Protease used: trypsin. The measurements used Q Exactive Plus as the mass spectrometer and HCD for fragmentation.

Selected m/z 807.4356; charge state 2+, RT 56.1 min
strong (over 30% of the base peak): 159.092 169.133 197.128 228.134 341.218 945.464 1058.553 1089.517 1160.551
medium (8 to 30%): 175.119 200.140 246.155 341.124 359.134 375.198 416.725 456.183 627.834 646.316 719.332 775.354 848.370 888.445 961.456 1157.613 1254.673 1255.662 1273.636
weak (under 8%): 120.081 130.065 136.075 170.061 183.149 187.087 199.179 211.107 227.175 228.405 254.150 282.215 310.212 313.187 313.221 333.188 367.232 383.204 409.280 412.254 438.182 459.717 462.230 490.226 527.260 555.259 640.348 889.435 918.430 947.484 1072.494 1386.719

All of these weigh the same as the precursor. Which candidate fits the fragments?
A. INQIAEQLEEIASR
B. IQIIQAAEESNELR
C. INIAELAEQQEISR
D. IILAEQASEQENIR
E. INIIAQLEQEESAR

Answer: E
b and y ions matched: 4 for A, 1 for B, 7 for C, 2 for D and 13 for E.

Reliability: 90%
Interpreted peaks:
- y1, 175.12
- y2, 246.16
- y3, 333.19
- y4, 462.23
- y6, 719.33
- y7, 848.37
- y8, 961.46
- y9, 1089.52
- y10, 1160.55
- y11, 1273.64
- y12, 1386.72
- b2, 228.13
- b3, 341.22
- y9-NH3, 1072.49
- b2-NH3, 211.11
- a2, 200.14
- a3, 313.22
- internal-II-CO, 199.18
- internal-II, 227.18
- internal-IAQ, 313.19
- internal-NIIA, 412.25